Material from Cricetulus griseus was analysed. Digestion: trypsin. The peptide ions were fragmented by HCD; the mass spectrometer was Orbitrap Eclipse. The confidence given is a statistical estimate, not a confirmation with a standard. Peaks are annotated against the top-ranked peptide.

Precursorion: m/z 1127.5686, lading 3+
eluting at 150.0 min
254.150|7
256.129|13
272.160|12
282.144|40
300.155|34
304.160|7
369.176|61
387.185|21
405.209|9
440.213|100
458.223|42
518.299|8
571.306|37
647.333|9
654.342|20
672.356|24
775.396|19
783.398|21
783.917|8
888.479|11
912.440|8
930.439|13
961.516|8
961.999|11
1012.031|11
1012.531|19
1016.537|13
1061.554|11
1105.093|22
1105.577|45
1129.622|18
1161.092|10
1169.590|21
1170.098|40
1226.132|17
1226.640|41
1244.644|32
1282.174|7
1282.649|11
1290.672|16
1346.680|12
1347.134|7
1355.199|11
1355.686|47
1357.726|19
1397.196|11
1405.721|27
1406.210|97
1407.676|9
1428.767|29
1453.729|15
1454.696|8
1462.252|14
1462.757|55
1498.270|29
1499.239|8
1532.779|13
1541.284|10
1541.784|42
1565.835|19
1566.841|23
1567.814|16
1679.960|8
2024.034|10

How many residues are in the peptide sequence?
Number of residues: 30.

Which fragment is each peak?
y2+ at 304.160, y3+ at 405.209, y4+ at 518.299, y5+ at 647.333, y6+ at 775.396, y7+ at 888.479, y8+ at 1016.537, y9+ at 1129.622, y10+ at 1244.644, y11+ at 1357.726, y12+ at 1428.767, y13+ at 1565.835, y16++ at 961.516, y17++ at 1012.031, y18++ at 1061.554, y19++ at 1105.093, y20++ at 1169.590, y21++ at 1226.132, y22++ at 1290.672, y23++ at 1355.199, y24++ at 1405.721, y25++ at 1462.252, y27++ at 1541.284, b3+ at 300.155, b4+ at 387.185, b5+ at 458.223, b6+ at 571.306, b7+ at 672.356, b9+ at 930.439, y10-H2O+ at 1226.640, y20-NH3++ at 1161.092, y23-NH3++ at 1346.680, y24-NH3++ at 1397.196, y25-NH3++ at 1453.729, y27-NH3++ at 1532.779, b3-H2O+ at 282.144, b4-H2O+ at 369.176, b5-H2O+ at 440.213, b7-H2O+ at 654.342, b8-H2O+ at 783.398, b9-H2O+ at 912.440, a3+ at 272.160, y17++ M+1 at 1012.531, y20++ M+1 at 1170.098, y13+ M+1 at 1566.841

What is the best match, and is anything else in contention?
[Acetyl]-ASVSALTEELESVTNELHAIDIQIQELTER
Assignment confidence: near certain, 99%
Also possible: nothing close

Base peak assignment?
m/z 440.213 is due to b5-H2O+, that is, the first 5 residues (ASVSA), charge 1+ after loss of water.

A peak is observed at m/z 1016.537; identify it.
What appears at m/z 1016.537 is y8+, namely the last 8 residues (QIQELTER), charge 1+.